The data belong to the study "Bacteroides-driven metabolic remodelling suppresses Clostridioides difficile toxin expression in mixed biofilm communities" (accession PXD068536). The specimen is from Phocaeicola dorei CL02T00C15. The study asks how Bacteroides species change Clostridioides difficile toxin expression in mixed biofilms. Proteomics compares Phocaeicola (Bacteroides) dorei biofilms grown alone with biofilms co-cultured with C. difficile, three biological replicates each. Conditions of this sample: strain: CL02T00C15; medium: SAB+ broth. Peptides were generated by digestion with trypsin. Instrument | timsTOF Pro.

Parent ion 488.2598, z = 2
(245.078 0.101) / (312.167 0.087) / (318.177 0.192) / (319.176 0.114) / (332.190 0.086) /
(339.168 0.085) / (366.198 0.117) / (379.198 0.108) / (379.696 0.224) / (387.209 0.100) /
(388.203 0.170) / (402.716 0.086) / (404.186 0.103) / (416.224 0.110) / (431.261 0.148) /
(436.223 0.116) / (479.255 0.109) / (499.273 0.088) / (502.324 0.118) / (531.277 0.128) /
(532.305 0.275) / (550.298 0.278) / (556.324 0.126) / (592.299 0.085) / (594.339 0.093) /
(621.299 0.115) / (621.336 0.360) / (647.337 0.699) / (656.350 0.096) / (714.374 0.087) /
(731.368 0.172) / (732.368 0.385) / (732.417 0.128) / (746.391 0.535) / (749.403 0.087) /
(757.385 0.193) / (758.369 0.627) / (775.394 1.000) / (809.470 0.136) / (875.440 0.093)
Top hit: SIQDTLGNK
Conf.: high
Chemical formula: C40H70N12O16
Precursor mass error: +1.8 ppm
Backbone bonds with an ion: 5 of 8
Order not fixed by the main ion series: S1-I2, G7-K9
What each peak is:
* 775.394 = y7
* 647.337 = y6
* 758.369 = y7-NH3
* 532.305 = y5
* 757.385 = y7-H2O
* 318.177 = y3
* 388.203 = y7++
* 431.261 = y4
* 479.255 = prec-H2O++
* 379.198 = y7-H2O++